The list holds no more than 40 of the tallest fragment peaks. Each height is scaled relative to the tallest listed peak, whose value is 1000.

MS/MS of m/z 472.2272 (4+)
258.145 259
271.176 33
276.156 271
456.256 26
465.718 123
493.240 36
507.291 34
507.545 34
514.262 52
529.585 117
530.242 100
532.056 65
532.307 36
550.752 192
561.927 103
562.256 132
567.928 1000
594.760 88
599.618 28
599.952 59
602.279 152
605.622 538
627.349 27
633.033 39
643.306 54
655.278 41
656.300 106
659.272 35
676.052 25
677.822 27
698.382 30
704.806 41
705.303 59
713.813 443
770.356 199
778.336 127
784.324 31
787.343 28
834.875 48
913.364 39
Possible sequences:
#1 ALDRLEEEGRDPNDEK, very strong
Explained intensity: 57%
Species: Myxococcus xanthus
Neutral mass: 1884.880 Da
Order not shown by the fragments: L5-E6, G9-D11, P12-D14, E15-K16
Matched peaks: 258.145 y2-H2O; 276.156 y2; 456.256 b4; 465.718 y8^2; 514.262 int DRLE; 529.585 y13^3; 530.242 y9^2; 567.928 y14^3; 594.760 y10^2; 602.279 y5; 605.622 y15^3; 698.382 b6

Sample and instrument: Source species: Myxococcus xanthus DK 1622. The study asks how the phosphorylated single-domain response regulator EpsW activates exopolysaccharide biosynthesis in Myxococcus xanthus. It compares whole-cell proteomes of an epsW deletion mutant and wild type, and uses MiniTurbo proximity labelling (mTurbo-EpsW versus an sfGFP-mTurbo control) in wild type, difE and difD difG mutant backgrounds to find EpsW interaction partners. Experimental condition: strain: DK1622 background; material: cells. The peptides come from proteins digested with trypsin. Spectra from Orbitrap Exploris 480, fragmentation method HCD.